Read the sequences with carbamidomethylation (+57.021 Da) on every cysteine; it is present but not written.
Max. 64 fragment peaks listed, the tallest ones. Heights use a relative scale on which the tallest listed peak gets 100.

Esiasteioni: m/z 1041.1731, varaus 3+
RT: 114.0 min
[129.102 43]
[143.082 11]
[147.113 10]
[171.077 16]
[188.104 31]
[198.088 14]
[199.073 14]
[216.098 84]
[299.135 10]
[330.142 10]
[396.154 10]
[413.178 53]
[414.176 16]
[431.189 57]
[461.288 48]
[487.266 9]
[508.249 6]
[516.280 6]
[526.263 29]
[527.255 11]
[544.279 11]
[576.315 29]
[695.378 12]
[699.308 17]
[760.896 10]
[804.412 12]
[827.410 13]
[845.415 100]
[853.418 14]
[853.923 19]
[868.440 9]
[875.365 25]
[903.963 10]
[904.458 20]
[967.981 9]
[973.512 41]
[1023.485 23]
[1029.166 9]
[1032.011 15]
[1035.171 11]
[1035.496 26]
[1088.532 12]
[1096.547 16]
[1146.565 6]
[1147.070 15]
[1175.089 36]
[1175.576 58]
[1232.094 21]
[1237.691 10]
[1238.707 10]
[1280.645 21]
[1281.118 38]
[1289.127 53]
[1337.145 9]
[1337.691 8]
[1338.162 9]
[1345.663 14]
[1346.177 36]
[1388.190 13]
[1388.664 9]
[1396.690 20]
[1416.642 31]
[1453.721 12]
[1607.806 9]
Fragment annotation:
- 129.102: y1-H2O
- 147.113: y1
- 188.104: a2
- 198.088: b2-H2O
- 199.073: b2-NH3
- 216.098: b2
- 330.142: b3
- 413.178: b4-H2O
- 431.189: b4
- 461.288: y3
- 487.266: y8(2+)
- 516.280: a5
- 526.263: b5-H2O
- 527.255: b5-NH3
- 544.279: b5
- 576.315: y4
- 695.378: y12(2+)
- 699.308: internal-PGDDWK
- 760.896: y13(2+)
- 804.412: y14(2+)
- 827.410: y7-H2O
- 845.415: y7
- 868.440: y15(2+)
- 903.963: y16(2+)
- 904.458: y16(2+) iso1
- 967.981: y17(2+)
- 973.512: y8
- 1032.011: y18(2+)
- 1035.171: precursor-NH3(3+)
- 1146.565: y20(2+)
- 1147.070: y20(2+) iso1
- 1175.089: y21(2+)
- 1232.094: y22(2+)
- 1289.127: y23(2+)
- 1337.145: y24-NH3(2+)
- 1345.663: y24(2+)
- 1607.806: y14
Peptide: NTNTINNGTQQQAQSMTTTIKPGDDWKK as its M+1 isotope
Probability correct: 90%
Molecular formula: C129H210N40O48S
Calculated monoisotopic mass: 3119.4942 Da
Explained intensity: 65%
Bonds covered: 19 of 27
From protein: Probable ATP-dependent RNA helicase DDX6 (DDX6, P26196)
Neutral mass: 3120.497 Da (M+1 peak)
Stretches of unproven order: N1-T2, T9-Q10, T17-I20, P22-D24, W26-K27

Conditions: Organism: Homo sapiens. The sample: material: cell line; strain: A2780CP70. Peptides were produced with trypsin as the protease. Fragmentation | HCD.